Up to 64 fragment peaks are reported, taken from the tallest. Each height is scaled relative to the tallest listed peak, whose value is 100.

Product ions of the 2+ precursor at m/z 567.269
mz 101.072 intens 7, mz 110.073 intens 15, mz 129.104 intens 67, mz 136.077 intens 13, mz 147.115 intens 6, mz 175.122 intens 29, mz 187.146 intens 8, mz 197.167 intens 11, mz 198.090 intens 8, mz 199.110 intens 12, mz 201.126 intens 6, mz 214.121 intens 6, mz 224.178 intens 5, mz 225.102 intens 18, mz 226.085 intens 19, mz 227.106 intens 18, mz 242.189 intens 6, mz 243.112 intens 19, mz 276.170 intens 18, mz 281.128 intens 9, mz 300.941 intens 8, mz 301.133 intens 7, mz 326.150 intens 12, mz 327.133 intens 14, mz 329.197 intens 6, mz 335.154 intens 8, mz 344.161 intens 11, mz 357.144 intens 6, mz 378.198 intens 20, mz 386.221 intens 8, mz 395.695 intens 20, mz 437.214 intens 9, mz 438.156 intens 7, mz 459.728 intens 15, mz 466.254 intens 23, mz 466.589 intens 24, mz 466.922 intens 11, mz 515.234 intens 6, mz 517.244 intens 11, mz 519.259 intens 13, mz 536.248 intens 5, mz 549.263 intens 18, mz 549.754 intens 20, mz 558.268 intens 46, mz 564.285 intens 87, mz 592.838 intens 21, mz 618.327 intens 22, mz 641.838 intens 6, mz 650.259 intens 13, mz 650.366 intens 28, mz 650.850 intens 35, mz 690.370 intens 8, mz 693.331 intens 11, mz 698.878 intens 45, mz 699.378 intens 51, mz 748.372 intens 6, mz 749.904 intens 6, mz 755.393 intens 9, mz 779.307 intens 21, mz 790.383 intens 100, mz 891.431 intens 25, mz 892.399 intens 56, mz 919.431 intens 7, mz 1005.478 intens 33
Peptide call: QNTPEPYER
Confidence: probable, 90%
Modified residues: none | Intensity explained: 39% | Bonds covered: 6 of 8 | Residues the ladder does not order: P6-E8
What each peak is:
ion	m/z
y1	175.122
y4	564.285
y5	693.331
y6	790.383
y6^2+	395.695
y7	891.431
y8	1005.478
b2	243.112
b3	344.161
y7-18^2+	437.214
b2-18	225.102
b2-17	226.085
b3-18	326.150
b3-17	327.133
a1	101.072
p-18^2+	558.268
immonium Y	136.077

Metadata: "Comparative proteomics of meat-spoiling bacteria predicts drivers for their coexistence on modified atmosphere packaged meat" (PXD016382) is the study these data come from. The sample: material: bacterial cells; medium: meat simulation medium; time: exponential growth phase. The proteins had been digested by trypsin. Instrument: Q Exactive HF-X, HCD.